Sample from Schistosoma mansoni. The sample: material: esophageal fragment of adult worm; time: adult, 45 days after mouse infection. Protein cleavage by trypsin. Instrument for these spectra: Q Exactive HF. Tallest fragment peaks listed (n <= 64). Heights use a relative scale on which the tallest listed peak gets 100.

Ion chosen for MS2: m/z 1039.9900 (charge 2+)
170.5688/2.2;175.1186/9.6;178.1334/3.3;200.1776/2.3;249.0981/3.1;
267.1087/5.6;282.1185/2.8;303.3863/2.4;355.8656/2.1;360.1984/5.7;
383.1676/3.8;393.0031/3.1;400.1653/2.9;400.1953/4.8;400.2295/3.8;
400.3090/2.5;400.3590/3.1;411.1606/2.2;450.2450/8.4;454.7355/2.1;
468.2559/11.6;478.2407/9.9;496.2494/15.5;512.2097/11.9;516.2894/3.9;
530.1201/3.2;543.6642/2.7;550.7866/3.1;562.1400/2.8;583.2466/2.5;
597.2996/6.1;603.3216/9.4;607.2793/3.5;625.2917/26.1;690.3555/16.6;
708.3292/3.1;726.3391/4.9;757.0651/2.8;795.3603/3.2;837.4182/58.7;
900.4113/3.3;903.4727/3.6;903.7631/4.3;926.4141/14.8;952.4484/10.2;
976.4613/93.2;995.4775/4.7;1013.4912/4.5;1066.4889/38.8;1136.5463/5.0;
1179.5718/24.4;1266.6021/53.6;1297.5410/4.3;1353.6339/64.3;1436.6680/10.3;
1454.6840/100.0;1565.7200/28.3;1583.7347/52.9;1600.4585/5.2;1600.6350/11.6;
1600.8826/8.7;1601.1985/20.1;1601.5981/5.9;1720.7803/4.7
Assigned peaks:
1454.6840 → y14
1353.6339 → y13
837.4182 → y8
1266.6021 → y12
1583.7347 → y15
1066.4889 → y10
1565.7200 → y15-H2O
625.2917 → b6
1179.5718 → y11
690.3555 → y7
496.2494 → b5
468.2559 → a5
1436.6680 → y14-H2O
952.4484 → y9
478.2407 → b5-H2O
175.1186 → y1
603.3216 → y6
597.2996 → a6
360.1984 → y3
267.1087 → int HE
726.3391 → b7
995.4775 → b10-H2O
1720.7803 → y16
1013.4912 → b10
516.2894 → y5
383.1676 → int TGSH
607.2793 → b6-H2O
900.4113 → b9
795.3603 → b8-H2O
249.0981 → int HE-H2O
708.3292 → b7-H2O
282.1185 → int GSH
411.1606 → int GSHE
Assignment: LTGSHETSSINDFSSGVANR [99%]
Formula: C85H135N27O34 | Theoretical neutral mass: 2077.9665 Da | Intensity explained: 71% | Protein: Glutamine synthetase (G4V9E4) | Species: Schistosoma mansoni | Neutral mass: 2077.965 Da | Order not shown by the fragments: L1-S4, G16-V17, A18-N19